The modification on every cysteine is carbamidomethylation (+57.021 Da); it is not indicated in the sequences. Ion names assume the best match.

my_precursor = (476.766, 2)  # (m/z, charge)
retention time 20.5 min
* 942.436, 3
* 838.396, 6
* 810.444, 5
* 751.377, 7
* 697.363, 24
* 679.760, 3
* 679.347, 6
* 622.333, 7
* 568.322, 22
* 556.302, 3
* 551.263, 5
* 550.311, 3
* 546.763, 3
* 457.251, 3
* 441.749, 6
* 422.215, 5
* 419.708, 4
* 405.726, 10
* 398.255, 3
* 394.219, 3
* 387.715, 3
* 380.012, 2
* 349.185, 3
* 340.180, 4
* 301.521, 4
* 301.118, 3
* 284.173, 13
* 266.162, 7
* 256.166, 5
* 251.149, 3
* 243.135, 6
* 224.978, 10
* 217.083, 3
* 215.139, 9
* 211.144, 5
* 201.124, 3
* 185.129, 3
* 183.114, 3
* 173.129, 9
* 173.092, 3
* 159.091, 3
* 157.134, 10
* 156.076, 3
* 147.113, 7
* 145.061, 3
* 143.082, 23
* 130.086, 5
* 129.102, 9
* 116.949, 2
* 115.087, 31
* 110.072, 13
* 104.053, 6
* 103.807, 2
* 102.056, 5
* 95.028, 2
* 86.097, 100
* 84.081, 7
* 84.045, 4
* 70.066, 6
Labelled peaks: y1 +K 147.113; y2 +H 284.173; y5 +GNL 568.322; y6 +E 697.363; y6(2+) 349.185; y7 +L 810.444; y7(2+) 405.726; b2 +AA 143.082; b3 +L 256.166; y1-H2O 129.102; y1-NH3 130.086; y2-H2O 266.162; y6-H2O 679.347; y6-H2O(2+) 340.180; a2 115.087; int AL-CO 157.134; int AL 185.129; int LE-CO 215.139; int LE 243.135; int LH 251.149; int GNLH 422.215; imm E-H2O 84.045; imm K-NH3 84.081; imm L/I 86.097; imm E 102.056; imm H 110.072
Ranking:
#1 AALEGNLHK	99%
Formula: C41H69N13O13
Bonds covered: 5 of 8
Measured neutral mass: 951.517 Da
Residues whose order the peaks leave open: G5-L7

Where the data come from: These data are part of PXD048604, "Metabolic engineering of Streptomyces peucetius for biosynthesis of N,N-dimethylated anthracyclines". The sample was taken from Streptomyces peucetius subsp. caesius. Enzymatic digestion was performed using trypsin. MS2 spectra: HCD, acquired on Q Exactive HF.